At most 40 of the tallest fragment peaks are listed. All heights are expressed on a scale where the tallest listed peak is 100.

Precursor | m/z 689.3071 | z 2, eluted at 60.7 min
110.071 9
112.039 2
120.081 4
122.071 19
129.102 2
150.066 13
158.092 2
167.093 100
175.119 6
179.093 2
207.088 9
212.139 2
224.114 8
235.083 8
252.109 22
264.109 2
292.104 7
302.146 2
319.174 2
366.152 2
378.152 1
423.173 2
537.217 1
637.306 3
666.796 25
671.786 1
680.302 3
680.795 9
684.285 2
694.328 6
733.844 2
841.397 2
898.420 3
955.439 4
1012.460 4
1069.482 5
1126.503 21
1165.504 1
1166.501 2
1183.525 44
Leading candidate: H(cam)GGGGGGFGGGGFGSR
Match probability: 70%
Not ruled out: (cam)-HGGGGGGFGGGGFGSR (20%)
Organism: Homo sapiens; Neutral mass: 1376.600 Da
Annotated peaks, assuming the first: {"175.119": "y1", "319.174": "y3", "637.306": "y7", "694.328": "y8", "841.397": "y9", "898.420": "y10", "955.439": "y11", "1012.460": "y12", "1069.482": "y13", "1126.503": "y14", "1183.525": "y15", "252.109": "b2", "366.152": "b4", "423.173": "b5", "537.217": "b7", "684.285": "b8", "158.092": "y1-NH3", "302.146": "y3-NH3", "1165.504": "y15-H2O", "1166.501": "y15-NH3", "167.093": "a1", "224.114": "a2", "680.302": "p-H2O 2+", "680.795": "p-NH3 2+", "110.071": "Imm-H", "120.081": "Imm-F"}

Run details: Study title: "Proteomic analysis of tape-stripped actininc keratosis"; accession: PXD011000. Sample species: Homo sapiens. The sample: material: skin stratum corneum (tape strip); clinical group: normal skin. The sample was digested using trypsin. Fragmentation by HCD; spectra measured on Q Exactive.